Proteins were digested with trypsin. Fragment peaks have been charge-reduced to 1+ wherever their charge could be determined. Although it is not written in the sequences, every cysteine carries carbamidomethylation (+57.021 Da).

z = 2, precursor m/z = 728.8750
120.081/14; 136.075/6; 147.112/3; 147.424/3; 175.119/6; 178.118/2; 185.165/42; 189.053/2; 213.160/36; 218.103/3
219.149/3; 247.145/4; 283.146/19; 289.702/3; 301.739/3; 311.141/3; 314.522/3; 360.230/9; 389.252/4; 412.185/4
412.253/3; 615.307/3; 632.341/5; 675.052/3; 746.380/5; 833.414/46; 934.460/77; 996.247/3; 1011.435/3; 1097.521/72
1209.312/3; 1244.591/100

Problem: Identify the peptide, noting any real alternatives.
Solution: IVFYTSNNETLR
Estimated confidence: secure
Other contenders: none in contention

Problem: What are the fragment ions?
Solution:
* 120.081 = Imm-F
* 136.075 = Imm-Y
* 175.119 = y_1
* 185.165 = a_2
* 213.160 = b_2
* 219.149 = internal VF-CO
* 247.145 = internal VF
* 283.146 = internal FY-CO
* 311.141 = internal FY
* 360.230 = b_3
* 389.252 = y_3
* 412.185 = internal FYT
* 615.307 = y_5-NH3
* 632.341 = y_5
* 746.380 = y_6
* 833.414 = y_7
* 934.460 = y_8
* 1097.521 = y_9
* 1244.591 = y_10

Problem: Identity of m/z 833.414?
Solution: m/z 833.414 = y_7; the last 7 residues (SNNETLR), charge 1+.

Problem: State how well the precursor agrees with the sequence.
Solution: Calculation gives m/z 728.8752, hence an error of -0.2 ppm.

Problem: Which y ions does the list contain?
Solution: y1, y3, y5, y6, y7, y8, y9 and y10.